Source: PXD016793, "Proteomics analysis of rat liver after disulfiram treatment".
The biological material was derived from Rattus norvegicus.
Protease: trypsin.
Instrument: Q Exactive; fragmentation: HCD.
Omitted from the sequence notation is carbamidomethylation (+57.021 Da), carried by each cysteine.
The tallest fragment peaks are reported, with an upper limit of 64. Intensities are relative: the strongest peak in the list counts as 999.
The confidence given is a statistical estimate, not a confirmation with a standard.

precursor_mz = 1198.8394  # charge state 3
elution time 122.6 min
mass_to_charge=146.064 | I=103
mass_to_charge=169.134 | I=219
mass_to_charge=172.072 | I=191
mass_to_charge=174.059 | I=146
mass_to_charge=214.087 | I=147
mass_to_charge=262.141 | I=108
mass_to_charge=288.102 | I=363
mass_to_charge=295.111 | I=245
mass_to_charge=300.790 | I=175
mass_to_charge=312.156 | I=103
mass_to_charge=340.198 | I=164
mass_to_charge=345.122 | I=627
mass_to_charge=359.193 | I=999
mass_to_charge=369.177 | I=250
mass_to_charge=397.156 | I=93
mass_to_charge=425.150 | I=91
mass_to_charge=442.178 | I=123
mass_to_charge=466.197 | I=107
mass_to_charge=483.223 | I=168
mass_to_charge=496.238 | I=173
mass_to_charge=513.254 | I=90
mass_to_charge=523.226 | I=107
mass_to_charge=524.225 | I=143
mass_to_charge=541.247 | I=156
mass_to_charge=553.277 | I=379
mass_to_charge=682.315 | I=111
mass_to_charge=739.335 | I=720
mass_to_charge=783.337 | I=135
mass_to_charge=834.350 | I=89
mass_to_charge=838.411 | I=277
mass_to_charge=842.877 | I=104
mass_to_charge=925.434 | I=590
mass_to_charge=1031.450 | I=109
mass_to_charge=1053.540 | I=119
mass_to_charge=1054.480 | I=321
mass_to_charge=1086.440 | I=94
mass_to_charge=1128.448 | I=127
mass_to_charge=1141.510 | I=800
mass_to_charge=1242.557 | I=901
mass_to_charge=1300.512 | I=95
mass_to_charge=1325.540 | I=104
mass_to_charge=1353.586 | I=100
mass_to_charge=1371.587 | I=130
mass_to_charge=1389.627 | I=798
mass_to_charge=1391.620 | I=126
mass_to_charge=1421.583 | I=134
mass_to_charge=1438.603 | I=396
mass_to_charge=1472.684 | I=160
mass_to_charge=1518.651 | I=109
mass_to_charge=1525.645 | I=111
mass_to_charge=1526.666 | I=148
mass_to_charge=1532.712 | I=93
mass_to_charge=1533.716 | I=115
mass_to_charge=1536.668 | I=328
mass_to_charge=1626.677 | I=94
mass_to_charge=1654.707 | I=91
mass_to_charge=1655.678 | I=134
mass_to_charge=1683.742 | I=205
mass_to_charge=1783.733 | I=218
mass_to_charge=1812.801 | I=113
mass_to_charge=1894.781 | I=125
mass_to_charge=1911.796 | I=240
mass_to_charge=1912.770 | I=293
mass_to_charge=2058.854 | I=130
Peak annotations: 262.14 (y2 +DK); 359.19 (y3 +P); 553.28 (y5 +GH); 682.32 (y6 +E); 739.34 (y7 +G); 838.41 (y8 +V); 925.43 (y9 +S); 1054.48 (y10 +E); 1141.51 (y11 +S); 1242.56 (y12 +T); 1389.63 (y13 +F); 1536.67 (y14 +M[+15.9949]); 1683.74 (y15 +F); 174.06 (b1 +[+42.0106]-M); 288.10 (b2 +N); 345.12 (b3 +G); 442.18 (b4 +P); 541.25 (b5 +V); 1325.54 (b12); 1438.60 (b13 +L); 1525.65 (b14 +S); 1654.71 (b15 +E); 1783.73 (b16 +E); 1911.80 (b18 +GA); 2058.85 (b19 +F); 1518.65 (y14-18); 425.15 (b4-17); 523.23 (b5-18); 524.23 (b5-17); 1421.58 (b13-17); 1894.78 (b18-17); 146.06 (a1); 513.25 (a5); 172.07 (internal-NG); 295.11 (internal-FM[+15.9949]); 312.16 (internal-PVD); 369.18 (internal-GPVD)
Suggested sequence: [+42.0106]-MNGPVDGLCDHSLSEEGAFM[+15.9949]FTSESVGEGHPDK (99%)
Modified residues: acetylation on the N-terminus and oxidation on M20 | Formula: C150H224N40O57S3 | Cleavages seen: 23 of 32 | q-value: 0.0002 | Protein: S-adenosylmethionine synthase isoform type-1 (Mat1a, P13444) | Location: 1-33 | Organism: Rattus norvegicus | Neutral mass: 3593.496 Da | Order not fixed by the main ion series: D6-S12, G17-A18, G29-H30, D32-K33